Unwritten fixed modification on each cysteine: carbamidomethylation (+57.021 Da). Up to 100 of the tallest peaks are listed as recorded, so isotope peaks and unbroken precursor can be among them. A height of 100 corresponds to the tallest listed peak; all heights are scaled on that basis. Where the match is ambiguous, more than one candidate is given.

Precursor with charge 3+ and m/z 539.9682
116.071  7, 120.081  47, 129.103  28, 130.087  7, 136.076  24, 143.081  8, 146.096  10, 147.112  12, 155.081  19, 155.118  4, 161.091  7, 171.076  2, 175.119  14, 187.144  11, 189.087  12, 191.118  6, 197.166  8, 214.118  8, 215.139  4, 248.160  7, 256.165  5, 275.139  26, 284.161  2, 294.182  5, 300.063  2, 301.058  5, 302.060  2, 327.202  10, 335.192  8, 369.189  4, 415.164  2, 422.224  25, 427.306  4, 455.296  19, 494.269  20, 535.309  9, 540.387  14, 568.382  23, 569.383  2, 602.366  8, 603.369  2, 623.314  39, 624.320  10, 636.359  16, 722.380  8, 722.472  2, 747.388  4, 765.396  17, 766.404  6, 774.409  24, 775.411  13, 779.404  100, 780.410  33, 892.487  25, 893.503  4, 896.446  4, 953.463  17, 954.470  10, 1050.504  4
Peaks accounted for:
y1-H2O 129.103
y4 422.224
b6 568.382
b5 455.296
y7 765.396
y9 953.463
y6 636.359
a6 540.387
y1 147.112
internal IAAA 327.202
y9 M+1 954.470
y5 535.309
internal AAA 214.118
y3 335.192
y2-NH3(2+) 116.071
y1-NH3 130.087
y2 248.160
y7 M+1 766.404
internal IAA 256.165
y10 1050.504
y7-H2O 747.388
y8 896.446
b6 M+1 569.383
internal PGME 415.164
Best match: KIAAALPGMETLSSTK
Confidence: 99%
Lower-ranked matches: n/a
Modified residues: none
Elemental formula: C70H124N18O23S
Precursor mass error: +1.3 ppm
Intensity explained: 34%
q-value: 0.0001
Stretches of unproven order: K1-A5

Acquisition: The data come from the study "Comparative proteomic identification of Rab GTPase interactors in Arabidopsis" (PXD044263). Biological source: Arabidopsis thaliana. Protein cleavage by trypsin. Recorded on Q Exactive.